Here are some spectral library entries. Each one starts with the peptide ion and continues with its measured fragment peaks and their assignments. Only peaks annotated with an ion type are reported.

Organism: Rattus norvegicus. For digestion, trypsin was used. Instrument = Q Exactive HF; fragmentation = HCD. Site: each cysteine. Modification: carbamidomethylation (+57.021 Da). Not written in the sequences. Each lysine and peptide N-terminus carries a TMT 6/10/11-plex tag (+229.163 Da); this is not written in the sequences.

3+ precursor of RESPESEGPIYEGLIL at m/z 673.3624
m=830.906 h=999 (b_13++)
m=656.342 h=632 (b_10++)
m=136.076 h=380 (imm. Y)
m=230.171 h=303 (tag ion)
m=737.873 h=281 (b_11++)
m=802.393 h=218 (b_12++)
m=887.447 h=160 (b_14++)
m=599.800 h=150 (b_9++)
m=245.186 h=141 (y_2)
m=551.274 h=141 (b_8++)
m=350.136 h=112 (YEG internal)
m=102.055 h=110 (imm. E)
m=293.113 h=97 (YE internal)
m=602.351 h=63 (b_3)
m=1101.548 h=62 (b_8)
m=1311.674 h=56 (b_10)
Assignment confidence: very high, 99%

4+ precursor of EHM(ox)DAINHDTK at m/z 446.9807
m=110.072 h=999 (imm. H)
m=477.324 h=443 (y_2)
m=592.353 h=293 (y_3)
m=496.272 h=270 (b_2)
m=376.276 h=252 (y_1)
m=248.640 h=217 (b_2++)
m=230.171 h=205 (tag ion)
m=359.213 h=191 (b_1)
m=379.670 h=162 (b_4++)
m=415.184 h=129 (b_5++)
m=422.229 h=116 (y_5++)
m=365.209 h=85 (y_4++)
m=331.218 h=75 (a_1)
Assignment confidence: very high, 99%

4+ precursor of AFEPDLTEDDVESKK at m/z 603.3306
m=230.171 h=999 (tag ion)
m=376.276 h=954 (y_1)
m=789.397 h=688 (b_5)
m=639.870 h=505 (y_7++)
m=120.081 h=459 (imm. F)
m=577.317 h=402 (b_3)
m=582.353 h=346 (y_6++)
m=704.394 h=315 (y_8++)
m=524.844 h=250 (y_5++)
m=102.056 h=249 (imm. E)
m=475.306 h=243 (y_4++)
m=754.915 h=236 (y_9++)
Assignment confidence: very high, 99%